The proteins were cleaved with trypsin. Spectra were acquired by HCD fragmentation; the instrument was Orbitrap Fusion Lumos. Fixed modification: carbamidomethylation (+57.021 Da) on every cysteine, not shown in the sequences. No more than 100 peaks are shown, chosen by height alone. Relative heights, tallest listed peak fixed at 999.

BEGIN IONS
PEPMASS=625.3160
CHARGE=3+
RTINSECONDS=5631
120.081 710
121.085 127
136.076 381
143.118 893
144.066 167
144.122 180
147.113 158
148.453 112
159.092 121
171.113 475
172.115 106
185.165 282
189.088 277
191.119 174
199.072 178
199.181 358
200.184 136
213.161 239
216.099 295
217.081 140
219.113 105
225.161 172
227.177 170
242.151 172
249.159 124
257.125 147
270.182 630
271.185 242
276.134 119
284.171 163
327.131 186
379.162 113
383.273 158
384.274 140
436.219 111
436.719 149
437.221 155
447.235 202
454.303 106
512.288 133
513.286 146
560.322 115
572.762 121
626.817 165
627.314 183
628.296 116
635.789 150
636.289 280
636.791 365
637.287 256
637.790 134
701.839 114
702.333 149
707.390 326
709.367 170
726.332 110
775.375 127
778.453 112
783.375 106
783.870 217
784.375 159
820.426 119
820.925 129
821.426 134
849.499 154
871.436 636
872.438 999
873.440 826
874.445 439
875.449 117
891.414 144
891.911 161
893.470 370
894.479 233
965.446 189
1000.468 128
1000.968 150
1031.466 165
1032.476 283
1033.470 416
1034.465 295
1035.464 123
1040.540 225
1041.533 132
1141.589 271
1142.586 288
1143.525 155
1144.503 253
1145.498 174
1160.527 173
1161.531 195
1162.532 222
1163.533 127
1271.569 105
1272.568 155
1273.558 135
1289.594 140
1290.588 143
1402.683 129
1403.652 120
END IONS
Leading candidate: DTQLFQTFWFLYHK
Chance of being right: 0.99
Alternatives: none found
Calculated mass: 1872.9199 Da; Backbone bonds with an ion: 9 of 13; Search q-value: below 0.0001; Measured neutral mass: 1872.926 Da; Stretches of unproven order: D1-T2, Q3-Q6
Fragment annotation: [(120.081, "imm. F"), (121.085, "imm. F isotope"), (136.076, "imm. Y"), (147.113, "y1"), (159.092, "imm. W"), (189.088, "a2"), (199.072, "b2-H2O"), (217.081, "b2"), (284.171, "y2"), (327.131, "b3-H2O"), (447.235, "y3"), (560.322, "y4"), (707.390, "y5"), (820.426, "y12-H2O++"), (820.925, "y12-H2O++ isotope"), (821.426, "y12-H2O++ 2nd isotope"), (871.436, "y13-NH3++"), (893.470, "y6"), (894.479, "y6 isotope"), (1040.540, "y7"), (1141.589, "y8"), (1142.586, "y8 isotope")]
Likely co-fragmented peptide: GLVLIAFSQYLQQCPFDEHVK (4+), giving b2 171.113, b3 270.182, y4 512.288, y5 627.314, y8 1031.466